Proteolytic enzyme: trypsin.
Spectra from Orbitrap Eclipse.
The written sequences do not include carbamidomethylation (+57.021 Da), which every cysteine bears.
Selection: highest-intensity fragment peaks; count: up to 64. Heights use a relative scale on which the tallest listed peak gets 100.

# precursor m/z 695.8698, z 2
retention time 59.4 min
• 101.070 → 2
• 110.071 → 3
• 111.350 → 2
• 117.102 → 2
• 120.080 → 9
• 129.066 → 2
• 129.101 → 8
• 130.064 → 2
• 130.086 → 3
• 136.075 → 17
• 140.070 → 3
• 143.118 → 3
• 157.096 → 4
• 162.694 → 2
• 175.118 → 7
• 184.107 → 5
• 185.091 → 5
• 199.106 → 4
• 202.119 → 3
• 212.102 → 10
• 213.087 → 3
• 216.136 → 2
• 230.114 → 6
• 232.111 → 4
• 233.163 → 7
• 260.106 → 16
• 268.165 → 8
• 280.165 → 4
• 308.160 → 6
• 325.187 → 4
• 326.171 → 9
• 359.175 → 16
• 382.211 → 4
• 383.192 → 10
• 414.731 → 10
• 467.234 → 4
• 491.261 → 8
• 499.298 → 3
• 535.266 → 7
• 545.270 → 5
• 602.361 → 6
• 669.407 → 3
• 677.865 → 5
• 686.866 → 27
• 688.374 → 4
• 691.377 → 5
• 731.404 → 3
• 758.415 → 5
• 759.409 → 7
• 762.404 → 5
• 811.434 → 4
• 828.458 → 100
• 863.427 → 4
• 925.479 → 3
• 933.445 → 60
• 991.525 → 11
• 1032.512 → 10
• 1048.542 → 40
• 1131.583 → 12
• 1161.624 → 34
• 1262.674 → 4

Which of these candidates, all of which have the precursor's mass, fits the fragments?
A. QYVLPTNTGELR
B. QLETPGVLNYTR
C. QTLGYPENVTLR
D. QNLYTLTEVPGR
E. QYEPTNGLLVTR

Chosen: C (QTLGYPENVTLR).

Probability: 0.99
What each peak is:
175.118: y1
602.361: y5
731.404: y6
828.458: y7
414.731: y7^2
991.525: y8
1048.542: y9
1161.624: y10
1262.674: y11
230.114: b2
811.434: y7-NH3
212.102: b2-H2O
213.087: b2-NH3
325.187: b3-H2O
326.171: b3-NH3
382.211: b4-H2O
383.192: b4-NH3
545.270: b5-H2O
101.070: a1
202.119: a2
686.866: parent-H2O^2
136.075: immonium Y